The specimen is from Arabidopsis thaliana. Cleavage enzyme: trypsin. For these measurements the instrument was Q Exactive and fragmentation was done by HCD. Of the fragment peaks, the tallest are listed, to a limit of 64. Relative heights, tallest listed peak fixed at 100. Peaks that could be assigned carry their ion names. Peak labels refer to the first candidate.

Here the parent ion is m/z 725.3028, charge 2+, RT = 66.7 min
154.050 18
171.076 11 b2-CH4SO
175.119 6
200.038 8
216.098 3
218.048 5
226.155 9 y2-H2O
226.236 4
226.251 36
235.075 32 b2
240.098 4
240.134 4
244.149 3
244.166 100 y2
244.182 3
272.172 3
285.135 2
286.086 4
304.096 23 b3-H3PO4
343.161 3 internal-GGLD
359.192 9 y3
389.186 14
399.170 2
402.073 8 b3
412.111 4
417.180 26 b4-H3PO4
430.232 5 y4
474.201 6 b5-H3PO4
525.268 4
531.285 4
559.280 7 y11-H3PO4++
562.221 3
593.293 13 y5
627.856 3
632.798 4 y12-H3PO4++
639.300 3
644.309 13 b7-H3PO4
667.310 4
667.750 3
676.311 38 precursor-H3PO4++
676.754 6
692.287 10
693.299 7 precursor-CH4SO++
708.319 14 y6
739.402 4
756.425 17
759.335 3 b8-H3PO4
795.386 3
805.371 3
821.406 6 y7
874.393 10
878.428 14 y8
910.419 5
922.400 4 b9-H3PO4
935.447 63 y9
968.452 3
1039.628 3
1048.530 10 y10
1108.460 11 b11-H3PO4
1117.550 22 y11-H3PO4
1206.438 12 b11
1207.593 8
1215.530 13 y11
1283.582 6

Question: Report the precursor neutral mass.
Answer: The expression (m/z − 1.00728) × 2 evaluates to 1448.591 Da.

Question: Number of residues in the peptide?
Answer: It contains 13 residues.

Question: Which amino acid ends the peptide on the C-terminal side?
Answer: Lysine, symbol K.

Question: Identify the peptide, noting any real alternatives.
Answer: SM[Oxidation]S[Phospho]LGGLDYADPK (confidence 0.99)